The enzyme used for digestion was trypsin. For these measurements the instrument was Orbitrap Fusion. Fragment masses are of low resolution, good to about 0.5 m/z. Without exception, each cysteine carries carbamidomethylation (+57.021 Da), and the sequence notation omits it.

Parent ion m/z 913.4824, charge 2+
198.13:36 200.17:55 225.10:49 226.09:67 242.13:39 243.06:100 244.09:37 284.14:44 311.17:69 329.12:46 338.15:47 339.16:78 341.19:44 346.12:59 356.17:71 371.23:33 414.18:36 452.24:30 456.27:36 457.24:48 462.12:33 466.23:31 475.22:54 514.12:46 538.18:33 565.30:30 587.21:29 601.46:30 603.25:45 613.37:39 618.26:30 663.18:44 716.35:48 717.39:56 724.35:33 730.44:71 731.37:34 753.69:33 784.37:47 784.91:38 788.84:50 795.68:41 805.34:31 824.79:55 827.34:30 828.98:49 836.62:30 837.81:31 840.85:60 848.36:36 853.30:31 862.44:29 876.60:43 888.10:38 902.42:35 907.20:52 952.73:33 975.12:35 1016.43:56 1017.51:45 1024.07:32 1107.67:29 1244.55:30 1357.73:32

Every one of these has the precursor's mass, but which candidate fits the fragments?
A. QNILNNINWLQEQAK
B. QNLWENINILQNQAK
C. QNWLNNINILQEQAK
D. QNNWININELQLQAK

Option A, QNILNNINWLQEQAK.

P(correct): 99%
Ions assigned:
225.10,b2-H2O
226.09,b2-NH3
243.06,b2
338.15,b3-H2O
339.16,b3-NH3
346.12,y3
356.17,b3
452.24,b4-NH3
475.22,y4
565.30,b5-H2O
603.25,y5
716.35,y6
902.42,y7
1016.43,y8
1017.51,y8 M+1
1357.73,y11